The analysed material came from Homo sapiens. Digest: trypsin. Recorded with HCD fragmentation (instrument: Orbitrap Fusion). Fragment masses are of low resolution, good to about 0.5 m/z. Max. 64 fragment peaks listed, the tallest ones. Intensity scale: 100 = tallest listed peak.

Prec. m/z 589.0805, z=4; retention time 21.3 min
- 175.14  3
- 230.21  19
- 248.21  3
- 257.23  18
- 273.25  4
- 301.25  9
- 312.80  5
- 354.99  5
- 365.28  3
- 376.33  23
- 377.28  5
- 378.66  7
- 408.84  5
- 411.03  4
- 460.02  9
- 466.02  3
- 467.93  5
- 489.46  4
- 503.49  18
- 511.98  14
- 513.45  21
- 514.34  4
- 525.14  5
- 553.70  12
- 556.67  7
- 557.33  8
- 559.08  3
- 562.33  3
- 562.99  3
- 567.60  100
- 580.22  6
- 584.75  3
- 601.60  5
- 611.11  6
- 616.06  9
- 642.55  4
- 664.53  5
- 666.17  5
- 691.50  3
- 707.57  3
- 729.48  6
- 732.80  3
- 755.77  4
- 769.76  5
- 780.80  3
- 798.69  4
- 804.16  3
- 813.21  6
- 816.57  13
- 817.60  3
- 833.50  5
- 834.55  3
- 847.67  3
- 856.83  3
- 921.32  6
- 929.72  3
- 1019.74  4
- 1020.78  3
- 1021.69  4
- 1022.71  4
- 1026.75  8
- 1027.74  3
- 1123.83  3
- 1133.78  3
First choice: (+229.16)-APPGRPEAQPPPLSSEHK(+229.16) (0.99)
Modifications: a TMT 6/10/11-plex tag on the N-terminus and a TMT 6/10/11-plex tag on K18; Formula: C99[13C]8H171N27[15N]2O30; Calculated monoisotopic mass: 2352.2956 Da; Backbone bonds with an ion: 11 of 17; From protein: Neurosecretory protein VGF (VGF, O15240); Residues: 23-40; Taxon: Homo sapiens; Neutral mass: 2352.293 Da; Peptide ends: one end was not made by the enzyme
Identified fragments: 376.33: y1; 513.45: y2; 257.23: y2(2+); 642.55: y3; 729.48: y4; 365.28: y4(2+); 816.57: y5; 408.84: y5(2+); 929.72: y6; 1026.75: y7; 1123.83: y8; 611.11: y9(2+); 301.25: b1; 503.49: b8(2+); 1133.78: b9; 567.60: b9(2+); 616.06: b10(2+); 664.53: b11(2+); 813.21: b14(2+); 691.50: b5-NH3; 273.25: a1; 377.28: y1+i; 514.34: y2+i; 817.60: y5+i; 1027.74: y7+i